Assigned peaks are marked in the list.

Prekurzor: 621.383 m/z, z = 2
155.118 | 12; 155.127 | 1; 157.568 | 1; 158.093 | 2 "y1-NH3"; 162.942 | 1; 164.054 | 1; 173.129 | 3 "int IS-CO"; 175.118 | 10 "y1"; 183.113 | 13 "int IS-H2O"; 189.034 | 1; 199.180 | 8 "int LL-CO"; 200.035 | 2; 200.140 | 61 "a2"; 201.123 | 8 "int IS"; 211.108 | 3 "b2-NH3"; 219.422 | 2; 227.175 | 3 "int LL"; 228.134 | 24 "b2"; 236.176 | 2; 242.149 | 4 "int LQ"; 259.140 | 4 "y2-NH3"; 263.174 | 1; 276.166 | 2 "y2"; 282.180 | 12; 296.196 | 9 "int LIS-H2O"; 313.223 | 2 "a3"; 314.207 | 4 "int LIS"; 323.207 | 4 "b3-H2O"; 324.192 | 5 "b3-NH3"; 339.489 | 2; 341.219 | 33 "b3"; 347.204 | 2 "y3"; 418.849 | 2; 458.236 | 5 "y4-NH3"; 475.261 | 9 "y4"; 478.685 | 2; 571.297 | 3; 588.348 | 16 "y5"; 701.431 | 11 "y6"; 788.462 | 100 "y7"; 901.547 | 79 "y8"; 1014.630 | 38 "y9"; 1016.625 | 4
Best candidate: NLLISLLQATR
Match confidence: 99%
Backbone bonds with an ion: 9 of 10
Residues whose order the peaks leave open: N1-L2

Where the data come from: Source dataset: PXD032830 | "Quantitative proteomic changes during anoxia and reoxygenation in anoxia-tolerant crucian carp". Tissue lysis, acetone precipitation, reduction and alkylation, trypsin digestion, ZipTip C18 cleanup; nano-LC on a 50 cm PepMap C18 column with a Q Exactive, data-dependent top-10 HCD, label-free quantification. Conditions of this sample: organism: Carassius carassius. Protein cleavage by trypsin. Data were collected on Q Exactive.